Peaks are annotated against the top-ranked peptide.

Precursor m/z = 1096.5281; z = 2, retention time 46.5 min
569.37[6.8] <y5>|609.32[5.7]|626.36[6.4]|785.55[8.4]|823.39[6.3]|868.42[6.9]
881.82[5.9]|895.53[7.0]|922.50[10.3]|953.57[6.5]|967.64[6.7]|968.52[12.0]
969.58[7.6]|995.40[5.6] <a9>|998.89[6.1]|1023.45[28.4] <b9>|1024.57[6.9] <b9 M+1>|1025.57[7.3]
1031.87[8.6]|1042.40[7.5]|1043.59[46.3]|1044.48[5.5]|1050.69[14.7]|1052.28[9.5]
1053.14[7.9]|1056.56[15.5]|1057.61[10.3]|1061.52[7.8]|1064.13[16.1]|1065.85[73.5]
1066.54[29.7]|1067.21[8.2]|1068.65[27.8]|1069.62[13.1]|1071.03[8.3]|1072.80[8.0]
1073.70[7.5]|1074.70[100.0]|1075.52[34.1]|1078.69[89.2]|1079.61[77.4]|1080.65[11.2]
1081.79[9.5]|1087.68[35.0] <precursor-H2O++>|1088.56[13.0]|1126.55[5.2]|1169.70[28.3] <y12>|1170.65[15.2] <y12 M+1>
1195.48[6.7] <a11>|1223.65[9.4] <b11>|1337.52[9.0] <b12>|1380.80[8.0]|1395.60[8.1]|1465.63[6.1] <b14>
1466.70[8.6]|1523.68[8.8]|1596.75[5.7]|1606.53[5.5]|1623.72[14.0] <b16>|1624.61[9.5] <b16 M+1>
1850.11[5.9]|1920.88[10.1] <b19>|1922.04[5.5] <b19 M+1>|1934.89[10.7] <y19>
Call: RTSSTC(+57.02)SNESLNAGGTPVTPR
Confidence: high, 90%
Could also be: nothing close
Mods: carbamidomethylation on C6
Molecular formula: C86H146N30O35S
Theoretical neutral mass: 2191.0288 Da
Mass error: +5.9 ppm
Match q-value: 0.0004
Protein match: TBC1 domain family member 4 (TBC1D4, A0A8C0MST8)
Location: 755-775
Protein's organism: Canis lupus
Residues whose order the peaks leave open: R1-T2, S3-E9, S10-L11, A13-G14, G15-T16, P17-T19, P20-R21

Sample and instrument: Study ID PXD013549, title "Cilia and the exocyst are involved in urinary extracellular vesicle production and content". The sample was sourced from Canis lupus familiaris. Conditions of this sample: strain: MDCK; material: extracellular vesicles from conditioned medium; medium: MEM with 5% exosome-depleted FBS; extract: ultracentrifugation pellet, tryptic digest. For digestion, trypsin was used. Instrument used: LTQ Orbitrap Elite. The fragment scans are low resolution (about ±0.5 m/z).